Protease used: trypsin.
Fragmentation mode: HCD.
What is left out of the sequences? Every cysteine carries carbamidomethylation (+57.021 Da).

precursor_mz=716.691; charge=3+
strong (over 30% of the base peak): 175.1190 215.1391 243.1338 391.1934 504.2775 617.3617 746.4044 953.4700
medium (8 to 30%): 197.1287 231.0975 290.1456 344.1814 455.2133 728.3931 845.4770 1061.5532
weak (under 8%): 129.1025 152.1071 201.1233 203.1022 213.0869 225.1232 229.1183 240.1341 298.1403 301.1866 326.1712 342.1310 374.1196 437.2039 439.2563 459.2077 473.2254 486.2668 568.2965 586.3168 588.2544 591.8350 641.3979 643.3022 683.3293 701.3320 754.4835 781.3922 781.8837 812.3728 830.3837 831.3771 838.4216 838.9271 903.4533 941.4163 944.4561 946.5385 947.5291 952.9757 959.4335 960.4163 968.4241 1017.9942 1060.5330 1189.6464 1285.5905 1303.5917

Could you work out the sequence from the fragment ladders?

The precursor's neutral mass is 2147.051 Da, given m/z 716.691 and charge 3+.

y ions read from the C-terminal end; the starting point is water plus a proton (19.018):
y1 175.1190: +156.1012 = R
y2 290.1456: +115.0266 = D
y3 391.1934: +101.0478 = T
y4 504.2775: +113.0841 = L/I
y5 617.3617: +113.0842 = L/I
y6 746.4044: +129.0427 = E
y7 845.4770: +99.0726 = V
y9 1061.5532: +216.0762 = a mass that would fit D + T, or E + S
y10 1189.6464: +128.0932 = K
Difference between MH+ and the last y ion: 958.41 = an unread stretch

Beginning at a proton (1.007), read the b ions from the N-terminus:
b2 243.1338: +242.1265 = a mass that would fit E + L/I, or K + N
b3 344.1814: +101.0476 = T
b4 473.2254: +129.0440 = E
b5 586.3168: +113.0914 = L/I
b6 701.3320: +115.0152 = D
b7 830.3837: +129.0517 = E
b8 959.4335: +129.0498 = E
b ion 1303.5917: +344.1582 = an unread stretch

Together the steps give <gap 242.1265>TELDEEK<gap 216.0762>VELLTDR, with each open stretch written as its mass. Any L could be I.

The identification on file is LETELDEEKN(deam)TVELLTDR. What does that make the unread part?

LE accounts for the 242.1265 gap (calc. 242.127).
N(deam)T accounts for the 216.0762 gap (calc. 216.075).
Total: 2147.048 Da calculated, 2147.051 Da from the precursor.

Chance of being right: 99%
Peak labels: 175.1190 y(1), 201.1233 internal-TV, 203.1022 internal-ET-CO, 213.0869 internal-ET-H2O, 215.1391 a(2), 225.1232 b(2)-H2O, 229.1183 internal-LD, 231.0975 internal-ET, 243.1338 b(2), 290.1456 y(2), 326.1712 b(3)-H2O, 344.1814 b(3), 374.1196 internal-DEE, 391.1934 y(3), 455.2133 b(4)-H2O, 459.2077 internal-TELD, 473.2254 b(4), 486.2668 y(4)-H2O, 504.2775 y(4), 568.2965 b(5)-H2O, 586.3168 b(5), 617.3617 y(5), 643.3022 b(11)-H2O^2, 683.3293 b(6)-H2O, 701.3320 b(6), 728.3931 y(6)-H2O, 746.4044 y(6), 781.8837 y(13)^2, 812.3728 b(7)-H2O, 830.3837 b(7), 838.4216 y(14)^2, 838.9271 y(14)^2 iso1, 845.4770 y(7), 941.4163 b(8)-H2O, 944.4561 y(16)-H2O^2, 953.4700 y(16)^2, 959.4335 b(8), 1017.9942 y(17)^2, 1061.5532 y(9), 1189.6464 y(10), 1285.5905 b(11)-H2O, 1303.5917 b(11)